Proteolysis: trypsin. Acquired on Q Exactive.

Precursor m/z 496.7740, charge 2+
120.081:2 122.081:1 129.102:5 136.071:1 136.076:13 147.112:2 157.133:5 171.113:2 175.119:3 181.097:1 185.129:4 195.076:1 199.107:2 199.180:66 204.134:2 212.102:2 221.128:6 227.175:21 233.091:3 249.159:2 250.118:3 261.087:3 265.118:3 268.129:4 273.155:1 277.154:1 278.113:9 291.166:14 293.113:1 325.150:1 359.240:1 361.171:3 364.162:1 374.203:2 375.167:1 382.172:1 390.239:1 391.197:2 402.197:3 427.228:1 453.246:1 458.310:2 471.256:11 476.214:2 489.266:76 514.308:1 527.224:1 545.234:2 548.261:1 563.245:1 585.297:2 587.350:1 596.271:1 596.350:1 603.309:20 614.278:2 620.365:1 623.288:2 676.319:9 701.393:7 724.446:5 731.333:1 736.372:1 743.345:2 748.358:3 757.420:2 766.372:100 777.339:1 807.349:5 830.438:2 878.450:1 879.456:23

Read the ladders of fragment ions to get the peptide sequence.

Precursor record: m/z 496.7740 | charge 2+ | neutral mass 991.533 Da.

y ladder as read from the C-terminus, with water plus a proton (19.018) as the base:
y1 147.112: +128.094 = K
y2 204.134: +57.022 = G
y3 291.166: +87.032 = S
y5 489.266: +198.100 = a gap (could be P + T, in either order)
y6 603.309: +114.043 = N
y7 766.372: +163.063 = Y
y8 879.456: +113.084 = L/I
The last y ion falls 113.08 short of MH+, which corresponds to L/I

b ladder, read from the N-terminal end, beginning with a proton (1.007):
b2 227.175: +226.168 = possibly L/I + L/I
b3 390.239: +163.064 = Y

The steps fix LLYN<gap 198.100>SGK, where a mass stands for residues that they leave open. Each L may be isoleucine.

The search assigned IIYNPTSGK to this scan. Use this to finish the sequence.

Gap 198.100 -> PT (198.100)
Its calculated mass is 991.534 Da, and the precursor gives 991.533.

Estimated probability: 0.99
Peak annotations:
129.10 y1-H2O
136.08 Imm-Y
147.11 y1
171.11 int. PT-CO
181.10 int. PT-H2O
199.11 int. PT
199.18 a2
204.13 y2
212.10 int. NP
227.18 b2
249.16 int. IY-CO
250.12 int. YN-CO
273.16 y3-H2O
277.15 int. IY
278.11 int. YN
291.17 y3
374.20 y4-H2O
375.17 int. YNP
390.24 b3
391.20 int. IYN
471.26 y5-H2O
476.21 int. YNPT
489.27 y5
585.30 y6-H2O
603.31 y6
748.36 y7-H2O
766.37 y7
879.46 y8